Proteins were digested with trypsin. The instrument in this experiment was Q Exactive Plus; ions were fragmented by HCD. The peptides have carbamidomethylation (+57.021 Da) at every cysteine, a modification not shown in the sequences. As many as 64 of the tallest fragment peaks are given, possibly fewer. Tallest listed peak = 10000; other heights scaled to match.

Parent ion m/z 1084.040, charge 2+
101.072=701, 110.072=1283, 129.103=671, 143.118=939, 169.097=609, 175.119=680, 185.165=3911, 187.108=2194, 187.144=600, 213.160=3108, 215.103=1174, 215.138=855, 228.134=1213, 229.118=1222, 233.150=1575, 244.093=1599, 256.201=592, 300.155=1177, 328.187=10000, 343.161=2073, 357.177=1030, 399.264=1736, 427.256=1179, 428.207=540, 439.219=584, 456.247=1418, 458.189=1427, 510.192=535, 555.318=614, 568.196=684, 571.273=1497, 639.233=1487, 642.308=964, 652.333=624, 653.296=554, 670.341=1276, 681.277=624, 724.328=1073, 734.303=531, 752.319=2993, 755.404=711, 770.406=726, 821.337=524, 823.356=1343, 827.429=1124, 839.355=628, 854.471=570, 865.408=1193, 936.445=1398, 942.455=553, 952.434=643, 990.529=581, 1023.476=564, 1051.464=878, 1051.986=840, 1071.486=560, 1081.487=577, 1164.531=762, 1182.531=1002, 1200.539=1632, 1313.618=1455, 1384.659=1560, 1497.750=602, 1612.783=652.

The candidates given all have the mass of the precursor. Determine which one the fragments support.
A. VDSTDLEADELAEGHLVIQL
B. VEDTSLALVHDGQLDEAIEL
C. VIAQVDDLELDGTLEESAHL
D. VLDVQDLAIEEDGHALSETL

D. The matched b and y ions number 1 for A, 1 for B, 5 for C and 16 for D.

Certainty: 99%
Explained peaks: 233.150 -> y2 +TL, 770.406 -> y7, 827.429 -> y8 +G, 942.455 -> y9 +D, 1071.486 -> y10 +E, 1200.539 -> y11 +E, 1313.618 -> y12 +I, 1384.659 -> y13 +A, 1497.750 -> y14 +L, 1612.783 -> y15 +D, 213.160 -> b2 +VL, 328.187 -> b3 +D, 427.256 -> b4 +V, 555.318 -> b5 +Q, 670.341 -> b6 +D, 854.471 -> b8 +LA, 215.138 -> y2-H2O, 1182.531 -> y11-H2O, 652.333 -> b6-H2O, 185.165 -> a2, 399.264 -> a4, 187.108 -> int. DV-CO, 215.103 -> int. DV, 228.134 -> int. VQ, 229.118 -> int. LD, 244.093 -> int. QD, 300.155 -> int. DLA, 343.161 -> int. DVQ, 357.177 -> int. QDL, 456.247 -> int. LDVQ, 458.189 -> int. DVQD, 101.072 -> imm Q, 110.072 -> imm H